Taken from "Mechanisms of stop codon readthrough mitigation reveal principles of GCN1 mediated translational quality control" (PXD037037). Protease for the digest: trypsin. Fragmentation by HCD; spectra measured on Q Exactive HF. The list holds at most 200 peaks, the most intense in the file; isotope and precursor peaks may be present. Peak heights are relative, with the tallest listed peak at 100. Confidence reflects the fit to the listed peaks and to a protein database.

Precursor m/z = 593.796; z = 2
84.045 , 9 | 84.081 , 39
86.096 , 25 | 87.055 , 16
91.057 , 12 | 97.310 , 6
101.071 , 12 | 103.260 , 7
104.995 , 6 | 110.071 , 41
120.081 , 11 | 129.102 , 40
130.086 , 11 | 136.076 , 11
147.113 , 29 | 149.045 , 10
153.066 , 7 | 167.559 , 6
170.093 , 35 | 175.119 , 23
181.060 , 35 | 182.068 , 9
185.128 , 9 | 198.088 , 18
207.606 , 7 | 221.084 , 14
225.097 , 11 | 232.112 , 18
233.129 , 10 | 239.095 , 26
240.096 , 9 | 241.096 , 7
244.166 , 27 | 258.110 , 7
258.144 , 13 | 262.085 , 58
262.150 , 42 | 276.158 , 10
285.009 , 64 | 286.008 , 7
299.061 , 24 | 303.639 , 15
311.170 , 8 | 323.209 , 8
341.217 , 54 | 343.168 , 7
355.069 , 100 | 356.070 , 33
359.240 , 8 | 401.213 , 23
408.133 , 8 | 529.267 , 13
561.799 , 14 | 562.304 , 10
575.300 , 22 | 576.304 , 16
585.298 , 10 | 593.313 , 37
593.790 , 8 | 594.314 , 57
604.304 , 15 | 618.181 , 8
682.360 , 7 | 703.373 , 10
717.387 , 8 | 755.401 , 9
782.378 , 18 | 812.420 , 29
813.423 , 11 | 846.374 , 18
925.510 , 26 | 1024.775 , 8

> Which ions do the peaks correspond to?
m/z 147.113: y1 +K
m/z 244.166: y2 +P
m/z 341.217: y3 +P
m/z 755.401: y6 +ERE
m/z 812.420: y7 +G
m/z 925.510: y8 +L
m/z 262.085: b2 +NM(+15.99)
m/z 846.374: b7
m/z 129.102: y1-H2O
m/z 130.086: y1-NH3
m/z 323.209: y3-H2O
m/z 198.088: b2-CH4SO
m/z 311.170: b3-CH4SO
m/z 782.378: b7-CH4SO
m/z 87.055: a1
m/z 561.799: prec-CH4SO++
m/z 343.168: internal-GER
m/z 84.045: E-H2O immonium
m/z 84.081: K-NH3 immonium
m/z 86.096: L/I immonium
m/z 562.304: prec-CH4SO++ 13C
m/z 813.423: y7 13C

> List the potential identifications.
NM(+15.99)LGEREPPK
ID confidence: near certain